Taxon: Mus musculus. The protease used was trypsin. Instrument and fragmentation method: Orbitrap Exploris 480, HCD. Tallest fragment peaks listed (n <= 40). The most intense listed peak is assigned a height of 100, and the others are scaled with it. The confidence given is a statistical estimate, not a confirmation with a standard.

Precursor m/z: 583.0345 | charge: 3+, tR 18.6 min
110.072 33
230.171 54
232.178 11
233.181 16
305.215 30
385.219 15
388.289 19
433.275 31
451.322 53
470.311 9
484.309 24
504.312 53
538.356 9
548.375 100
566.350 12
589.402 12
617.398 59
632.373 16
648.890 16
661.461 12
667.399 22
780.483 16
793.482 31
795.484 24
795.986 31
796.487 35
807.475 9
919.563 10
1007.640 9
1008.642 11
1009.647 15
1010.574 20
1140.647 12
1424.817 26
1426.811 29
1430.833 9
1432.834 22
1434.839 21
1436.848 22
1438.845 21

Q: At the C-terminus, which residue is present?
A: The residue is lysine (K).

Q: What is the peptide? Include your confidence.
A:
1. (tmtpro)-K(tmtpro)TEITDK(tmtpro), probability 99%

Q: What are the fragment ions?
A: 305.215 cleaved tag, 451.322 y1, 484.309 b3²⁺, 566.350 y2, 648.890 b6²⁺, 667.399 y3, 780.483 y4, 1010.574 y6

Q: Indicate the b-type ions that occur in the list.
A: b3 and b6.

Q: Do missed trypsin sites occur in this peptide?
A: Cleavage did not occur after K1; the total is 1.

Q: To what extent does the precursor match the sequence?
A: Compared with the calculated m/z (583.0309), the error amounts to +6.2 ppm.